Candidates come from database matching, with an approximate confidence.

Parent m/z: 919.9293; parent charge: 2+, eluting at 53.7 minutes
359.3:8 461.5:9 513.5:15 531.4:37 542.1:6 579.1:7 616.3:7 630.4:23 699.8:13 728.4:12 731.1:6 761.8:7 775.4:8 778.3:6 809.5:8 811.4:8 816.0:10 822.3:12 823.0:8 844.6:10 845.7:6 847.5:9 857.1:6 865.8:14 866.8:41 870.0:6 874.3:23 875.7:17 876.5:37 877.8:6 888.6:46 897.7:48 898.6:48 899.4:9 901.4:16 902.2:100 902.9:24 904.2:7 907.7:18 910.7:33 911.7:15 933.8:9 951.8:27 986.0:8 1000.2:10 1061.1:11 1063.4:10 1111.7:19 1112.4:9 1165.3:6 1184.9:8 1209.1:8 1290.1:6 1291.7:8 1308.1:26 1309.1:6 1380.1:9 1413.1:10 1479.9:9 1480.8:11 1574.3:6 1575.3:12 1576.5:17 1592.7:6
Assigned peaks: y3 +IAR (359.3), y5 +AT (531.4), y6 +V (630.4), y9 +GTY (951.8), y10 +C(+57.02) (1111.7), b5 (542.1), b6 +W (728.4), b7 +C(+57.02) (888.6), b13 (1480.8), y5-H2O (513.5), y7-H2O (775.4), b11-NH3 (1291.7), precursor-H2O^2+ (910.7)
Matches:
* (+27.99)-LNGNDWC(+57.02)GTYVATIAR: 40%
Observed mass: 1837.844 Da

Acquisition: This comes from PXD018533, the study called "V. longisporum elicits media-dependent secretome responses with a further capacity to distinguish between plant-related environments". The sample was prepared from Verticillium longisporum. Sample conditions: strain: Vl43; material: culture supernatant (exoproteome); medium: simulated xylem medium; time: 4 days in test medium after 4 days pre-culture. Enzymatic digestion was performed using trypsin. Instrument and fragmentation method: LTQ Orbitrap Velos, CID. The fragment scans are low resolution (about ±0.5 m/z).